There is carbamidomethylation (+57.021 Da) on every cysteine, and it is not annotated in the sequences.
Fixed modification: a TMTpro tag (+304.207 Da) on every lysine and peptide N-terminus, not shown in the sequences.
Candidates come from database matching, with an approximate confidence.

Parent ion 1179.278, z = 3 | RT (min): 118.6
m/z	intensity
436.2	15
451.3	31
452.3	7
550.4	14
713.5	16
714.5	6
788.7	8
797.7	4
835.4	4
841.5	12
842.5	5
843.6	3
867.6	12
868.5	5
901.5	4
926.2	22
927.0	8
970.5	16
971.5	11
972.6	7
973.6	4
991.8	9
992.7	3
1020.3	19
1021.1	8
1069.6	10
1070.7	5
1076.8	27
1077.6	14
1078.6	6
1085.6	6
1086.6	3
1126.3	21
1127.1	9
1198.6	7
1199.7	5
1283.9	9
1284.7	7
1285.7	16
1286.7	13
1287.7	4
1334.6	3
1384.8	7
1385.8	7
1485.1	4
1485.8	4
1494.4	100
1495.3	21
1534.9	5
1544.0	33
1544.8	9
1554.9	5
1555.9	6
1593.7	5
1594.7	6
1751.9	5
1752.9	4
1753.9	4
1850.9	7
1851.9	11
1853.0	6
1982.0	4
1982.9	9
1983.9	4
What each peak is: 451.3 y1, 1076.8 b18^2+, 926.2 b15^2+, 1126.3 b19^2+, 1020.3 b17^2+, 970.5 y5, 713.5 y3, 1285.7 y8, 436.2 b1, 550.4 y2, 1286.7 y8 iso1, 841.5 y4, 867.6 b14-H2O^2+, 971.5 y5 iso1, 1851.9 b15 iso1, 1069.6 y6, 991.8 b16^2+, 1283.9 b22^2+, 1850.9 b15, 1385.8 y9 iso1, 1384.8 y9, 452.3 y1 iso1, 1198.6 y7, 1085.6 b8, 714.5 y3 iso1, 1555.9 y11 iso1, 1594.7 b12 iso1, 1554.9 y11, 1070.7 y6 iso1, 1199.7 y7 iso1, 1593.7 b12, 842.5 y4 iso1, 1751.9 b14, 901.5 b6, 1982.0 b16, 1752.9 b14 iso1, 1086.6 b8 iso1
Top candidate: MPDGPVALEESYSAVMGIVSEVEQYVK (firm)
PTMs: only the fixed ones
Elemental formula: C145[13C]14H253N31[15N]4O50S2
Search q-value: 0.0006
Taxon: Homo sapiens
Observed mass: 3534.812 Da
Stretches of unproven order: P2-V6, A7-L8, E9-Y12, S13-A14

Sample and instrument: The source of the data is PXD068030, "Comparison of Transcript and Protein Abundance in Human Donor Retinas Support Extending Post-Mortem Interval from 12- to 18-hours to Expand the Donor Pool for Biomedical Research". The origin of the sample is Homo sapiens. Recorded for this sample: material: retina (macular punch inferior to fovea); mixed in multiplex: post-mortem interval 12 h and 18 h, 7 donors; fraction: high pH fraction 31% acetonitrile. The proteins underwent trypsin digestion. MS instrument: Orbitrap Eclipse | fragmentation: CID. Fragment masses are of low resolution, good to about 0.5 m/z.